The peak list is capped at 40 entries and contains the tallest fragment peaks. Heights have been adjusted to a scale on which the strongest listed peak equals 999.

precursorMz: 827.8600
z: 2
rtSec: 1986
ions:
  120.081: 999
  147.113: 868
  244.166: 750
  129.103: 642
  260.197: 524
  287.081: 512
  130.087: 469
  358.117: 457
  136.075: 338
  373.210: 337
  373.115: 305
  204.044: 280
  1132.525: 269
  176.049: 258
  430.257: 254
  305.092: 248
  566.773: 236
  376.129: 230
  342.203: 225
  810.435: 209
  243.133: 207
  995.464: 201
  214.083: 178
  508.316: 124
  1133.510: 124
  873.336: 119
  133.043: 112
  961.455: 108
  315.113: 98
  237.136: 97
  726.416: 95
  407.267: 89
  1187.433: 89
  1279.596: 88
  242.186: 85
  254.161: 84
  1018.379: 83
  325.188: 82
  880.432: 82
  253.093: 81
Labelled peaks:
147.113	y1 +K
260.197	y2 +L
407.267	y3 +F
508.316	y4 +T
880.432	y7 +NEE
995.464	y8 +D
1132.525	y9 +H
566.773	y9^2
1279.596	y10 +F
204.044	b1 +[Carbamyl]-C[Carbamidomethyl]
305.092	b2 +T
376.129	b3 +A
1018.379	b8
129.103	y1-H2O
130.087	y1-NH3
242.186	y2-H2O
287.081	b2-H2O
358.117	b3-H2O
176.049	a1
253.093	internal HD
120.081	imm. F
133.043	imm. C(cam)
Putative IDs:
  [Carbamyl]-C[Carbamidomethyl]TAFHDNEETFLK, secure
Monoisotopic mass: 1653.7093 Da | Explained intensity: 65% | Cleavages seen: 11 of 12 | Order not fixed by the main ion series: N7-E8

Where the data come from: The origin of the sample is Homo sapiens. Sample conditions: material: lung tissue; clinical group: adjacent non-tumor lung; method: label-free LC-MS/MS, Q Exactive, basic reversed-phase fractionation; fraction: bRPLC fraction 05. Peptide fragmentation: HCD.